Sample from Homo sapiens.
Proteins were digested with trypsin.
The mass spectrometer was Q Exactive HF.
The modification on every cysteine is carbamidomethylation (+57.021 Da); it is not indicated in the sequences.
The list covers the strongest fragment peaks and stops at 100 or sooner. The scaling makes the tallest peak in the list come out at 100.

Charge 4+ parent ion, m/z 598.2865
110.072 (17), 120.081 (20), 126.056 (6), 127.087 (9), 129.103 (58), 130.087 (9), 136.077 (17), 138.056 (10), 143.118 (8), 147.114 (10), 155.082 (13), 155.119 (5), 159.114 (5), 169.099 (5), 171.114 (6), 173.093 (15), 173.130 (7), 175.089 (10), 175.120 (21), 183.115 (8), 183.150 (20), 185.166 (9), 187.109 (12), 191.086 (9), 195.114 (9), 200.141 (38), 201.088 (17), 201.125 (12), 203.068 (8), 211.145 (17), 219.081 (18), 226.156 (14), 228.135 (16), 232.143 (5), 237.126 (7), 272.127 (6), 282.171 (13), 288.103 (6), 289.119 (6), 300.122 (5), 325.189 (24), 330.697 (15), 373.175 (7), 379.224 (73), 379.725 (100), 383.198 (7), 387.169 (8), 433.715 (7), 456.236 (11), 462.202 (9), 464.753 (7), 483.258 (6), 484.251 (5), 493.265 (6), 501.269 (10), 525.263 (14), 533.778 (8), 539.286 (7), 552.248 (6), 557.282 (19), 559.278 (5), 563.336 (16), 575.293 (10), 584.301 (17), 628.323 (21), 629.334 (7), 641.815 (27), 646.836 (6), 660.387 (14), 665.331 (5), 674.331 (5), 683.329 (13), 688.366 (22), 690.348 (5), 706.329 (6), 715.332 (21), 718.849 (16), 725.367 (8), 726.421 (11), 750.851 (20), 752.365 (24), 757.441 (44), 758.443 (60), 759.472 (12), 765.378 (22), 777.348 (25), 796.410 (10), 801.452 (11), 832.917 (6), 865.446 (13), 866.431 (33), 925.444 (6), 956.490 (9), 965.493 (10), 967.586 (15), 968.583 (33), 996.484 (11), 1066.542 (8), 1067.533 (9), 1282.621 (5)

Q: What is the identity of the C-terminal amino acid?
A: Arginine, i.e. R.

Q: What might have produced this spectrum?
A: M[Oxidation]ASVGLSDIAM[Oxidation]DTTVTHATSHGR - secure, 99%

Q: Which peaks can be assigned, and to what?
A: 110.072 = imm. H | 155.082 = b2-CH4SO+ | 175.120 = y1+ | 191.086 = a2+ | 219.081 = b2+ | 232.143 = y2+ | 288.103 = b3-H2O+ | 373.175 = GLSD internal | 383.198 = y7++ | 387.169 = b4-H2O+ | 433.715 = y8++ | 456.236 = y4+ | 462.202 = b5+ | 483.258 = y9++ | 525.263 = y10-NH3++ | 533.778 = y10++ | 557.282 = y5+ | 575.293 = b6+ | 584.301 = y11++ | 628.323 = y6+ | 641.815 = y12++ | 683.329 = y13-CH4SO++ | 706.329 = y13-H2O++ | 715.332 = y13++ | 718.849 = y14-CH4SO++ | 750.851 = y14++ | 765.378 = y7+ | 777.348 = b8+ | 866.431 = y8+ | 965.493 = y9+ | 1066.542 = y10+ | 1282.621 = y12+

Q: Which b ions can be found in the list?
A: b2, b5, b6 and b8.

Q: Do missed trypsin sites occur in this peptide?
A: No site was missed.

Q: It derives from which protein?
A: Basement membrane-specific heparan sulfate proteoglycan core protein (HSPG2, P98160), residues 702 to 724.

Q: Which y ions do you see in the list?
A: y1, y2, y4, y5, y6, y7, y8, y9, y10, y11, y12, y13 and y14.